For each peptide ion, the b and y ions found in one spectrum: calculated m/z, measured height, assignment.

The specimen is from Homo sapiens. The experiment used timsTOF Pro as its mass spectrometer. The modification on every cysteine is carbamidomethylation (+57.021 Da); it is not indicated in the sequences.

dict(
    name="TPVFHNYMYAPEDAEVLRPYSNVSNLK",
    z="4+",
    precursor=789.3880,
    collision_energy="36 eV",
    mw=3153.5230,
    mzs=[348.677, 374.240, 430.208, 445.245, 461.272, 560.340, 577.260, 582.303, 612.779, 661.305, 674.383, 696.346, 759.917, 761.415, 795.436, 852.949, 859.410, 917.471, 965.997, 990.450, 1001.516, 1021.531, 1083.047, 1153.514, 1224.551],
    intensities=[77, 54, 99, 61, 39, 39, 80, 28, 58, 64, 45, 63, 47, 57, 76, 77, 43, 25, 100, 40, 40, 28, 33, 33, 52],
    annotation=["b6++", "y3", "b7++", "b4", "y4", "y5", "b9++", "b5", "b10++", "b11++", "y6", "b6", "y13++", "y7", "y14++", "y15++", "b7", "y16++", "y17++", "b8", "y18++", "y9", "y19++", "b9", "b10"]
)

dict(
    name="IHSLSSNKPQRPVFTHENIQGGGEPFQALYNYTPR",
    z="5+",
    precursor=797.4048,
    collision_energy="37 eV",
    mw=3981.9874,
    mzs=[272.172, 338.182, 407.198, 499.259, 536.283, 563.288, 650.326, 685.349, 778.381, 813.389, 867.468, 915.492, 926.473, 964.521, 980.013, 997.510, 1125.569, 1157.606, 1307.660],
    intensities=[32, 32, 48, 27, 62, 27, 100, 90, 27, 71, 20, 12, 45, 24, 25, 47, 17, 30, 25],
    annotation=["y2", "b3", "y6++", "y8++", "y4", "y9++", "y5", "y11++", "y13++", "y6", "b8", "b16++", "y7", "b9", "b17++", "y8", "y9", "b20++", "b24++"]
)

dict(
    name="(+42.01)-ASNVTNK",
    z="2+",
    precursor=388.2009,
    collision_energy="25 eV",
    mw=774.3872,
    mzs=[261.156, 362.203, 461.272, 575.315, 629.289, 662.347],
    intensities=[58, 52, 51, 50, 100, 50],
    annotation=["y2", "y3", "y4", "y5", "b6", "y6"]
)

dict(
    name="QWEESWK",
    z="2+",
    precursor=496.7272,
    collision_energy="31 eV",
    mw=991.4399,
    mzs=[333.192, 420.224, 549.267, 678.309, 846.342, 864.389],
    intensities=[93, 88, 100, 53, 32, 55],
    annotation=["y2", "y3", "y4", "y5", "b6", "y6"]
)

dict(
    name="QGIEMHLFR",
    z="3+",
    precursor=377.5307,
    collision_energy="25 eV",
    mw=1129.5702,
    mzs=[322.187, 352.189, 416.710, 435.271, 473.252, 572.330, 703.371, 832.413],
    intensities=[66, 37, 79, 100, 58, 95, 25, 61],
    annotation=["y2", "y5++", "y6++", "y3", "y7++", "y4", "y5", "y6"]
)

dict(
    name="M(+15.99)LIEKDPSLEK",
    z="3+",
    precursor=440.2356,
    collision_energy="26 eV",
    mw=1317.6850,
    mzs=[287.166, 374.211, 389.239, 408.727, 465.734, 473.248, 476.271, 573.324, 688.351, 746.375, 816.446, 945.489],
    intensities=[74, 86, 43, 100, 32, 51, 46, 98, 18, 38, 44, 53],
    annotation=["y5++", "b3", "y3", "y7++", "b8++", "y8++", "y4", "y5", "y6", "b6", "y7", "y8"]
)

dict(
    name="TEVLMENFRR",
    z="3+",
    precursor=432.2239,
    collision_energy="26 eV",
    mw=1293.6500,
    mzs=[426.711, 443.250, 483.253, 532.787, 597.308, 721.374, 852.414, 965.499],
    intensities=[58, 23, 61, 100, 73, 19, 37, 26],
    annotation=["y6++", "b4", "y7++", "y8++", "y9++", "y5", "y6", "y7"]
)

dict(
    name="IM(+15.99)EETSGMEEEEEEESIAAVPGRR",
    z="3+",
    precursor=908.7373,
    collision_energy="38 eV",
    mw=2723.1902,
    mzs=[363.722, 390.169, 485.294, 519.212, 620.260, 721.865, 786.387, 850.908, 915.429, 980.949, 1009.460, 1024.396, 1052.976, 1055.596, 1103.500, 1168.021, 1232.543],
    intensities=[100, 43, 55, 46, 37, 52, 41, 12, 65, 57, 43, 49, 19, 21, 37, 41, 50],
    annotation=["y7++", "b3", "y4", "b4", "b5", "y13++", "y14++", "y15++", "y16++", "y17++", "y18++", "b9", "y19++", "y10", "y20++", "y21++", "y22++"]
)

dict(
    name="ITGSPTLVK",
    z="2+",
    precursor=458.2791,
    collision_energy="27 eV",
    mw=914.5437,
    mzs=[272.160, 359.193, 456.245, 460.313, 557.293, 557.366, 644.398, 701.419, 802.467],
    intensities=[11, 28, 23, 39, 18, 27, 35, 100, 21],
    annotation=["b3", "b4", "b5", "y4", "b6", "y5", "y6", "y7", "y8"]
)

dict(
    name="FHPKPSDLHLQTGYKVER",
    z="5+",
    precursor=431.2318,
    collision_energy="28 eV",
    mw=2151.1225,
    mzs=[285.135, 304.162, 347.698, 403.230, 405.201, 490.762, 531.325, 547.304, 615.833, 672.375, 694.367, 694.388, 701.367, 751.410, 773.405, 821.931, 852.457, 980.516, 1093.600, 1230.659],
    intensities=[77, 79, 75, 100, 59, 75, 68, 70, 36, 63, 35, 46, 6, 67, 23, 68, 41, 45, 36, 31],
    annotation=["b2", "y2", "y5++", "y3", "b7++", "y8++", "y4", "y9++", "y10++", "y11++", "b6", "y5", "b12++", "y6", "y13++", "y14++", "y7", "y8", "y9", "y10"]
)

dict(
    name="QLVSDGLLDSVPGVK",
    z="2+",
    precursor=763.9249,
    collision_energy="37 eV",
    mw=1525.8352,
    mzs=[341.218, 400.255, 499.324, 600.299, 701.383, 713.383, 814.467, 927.551, 984.572, 1099.599, 1186.631, 1398.784],
    intensities=[48, 44, 100, 37, 38, 26, 32, 60, 69, 64, 40, 7],
    annotation=["b3", "y4", "y5", "b6", "y7", "b7", "y8", "y9", "y10", "y11", "y12", "y14"]
)